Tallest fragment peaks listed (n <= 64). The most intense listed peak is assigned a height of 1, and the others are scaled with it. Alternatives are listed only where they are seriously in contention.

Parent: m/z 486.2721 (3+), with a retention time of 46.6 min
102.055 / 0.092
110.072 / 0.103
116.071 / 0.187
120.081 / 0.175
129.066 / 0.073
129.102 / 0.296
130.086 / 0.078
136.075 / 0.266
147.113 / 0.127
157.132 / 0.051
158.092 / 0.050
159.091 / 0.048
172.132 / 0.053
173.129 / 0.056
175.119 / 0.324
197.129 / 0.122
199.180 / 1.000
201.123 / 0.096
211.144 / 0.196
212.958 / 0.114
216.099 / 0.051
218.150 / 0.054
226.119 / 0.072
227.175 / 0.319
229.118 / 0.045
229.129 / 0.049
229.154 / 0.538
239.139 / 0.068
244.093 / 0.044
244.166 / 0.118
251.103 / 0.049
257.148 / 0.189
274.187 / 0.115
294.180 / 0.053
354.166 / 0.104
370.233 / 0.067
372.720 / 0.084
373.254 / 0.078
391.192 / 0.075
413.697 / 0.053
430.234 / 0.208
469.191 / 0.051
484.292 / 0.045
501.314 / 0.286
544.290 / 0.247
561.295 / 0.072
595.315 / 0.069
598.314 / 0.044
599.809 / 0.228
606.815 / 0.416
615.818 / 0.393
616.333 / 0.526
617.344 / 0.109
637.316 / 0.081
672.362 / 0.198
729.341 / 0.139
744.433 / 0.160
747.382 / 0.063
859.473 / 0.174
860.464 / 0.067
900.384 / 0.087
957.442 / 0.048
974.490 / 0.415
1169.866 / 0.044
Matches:
#1 IIE[+14.0157]LDDKDQVVR 90%
Mods: methylation on E3
Calculated monoisotopic mass: 1455.7933 Da
Mass error: +0.8 ppm
Explained intensity: 55%
Bond coverage: 10 of 11
Source protein: gamma-butyrobetaine dioxygenase (BBOX1, F1N4U6)
Residues: 277-288
Precursor neutral mass: 1455.794 Da
Order taken from the database: K7-D8
Peak identities: y1 (175.119), y2 (274.187), y3 (373.254), y4 (501.314), y6 (744.433), y6++ (372.720), y7++ (430.234), y8 (974.490), y9++ (544.290), y10++ (615.818), y11++ (672.362), b2 (227.175), b3 (370.233), y1-NH3 (158.092), y4-NH3 (484.292), y10-H2O++ (606.815), a2 (199.180), internal LD-CO (201.123), internal DQ-CO (216.099), internal LD (229.118), internal IE[+14.0157]-CO (229.154), internal IE[+14.0157]-H2O (239.139), internal DQ (244.093), internal IE[+14.0157] (257.148)

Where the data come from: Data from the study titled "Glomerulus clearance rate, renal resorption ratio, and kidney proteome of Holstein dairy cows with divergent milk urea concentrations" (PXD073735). The sample was sourced from Bos taurus. Recorded for this sample: strain: German Holstein; material: kidney cortex and medulla; medium: total mixed ration, 15% crude protein. The proteins had been digested by trypsin. Instrument used: Q Exactive HF.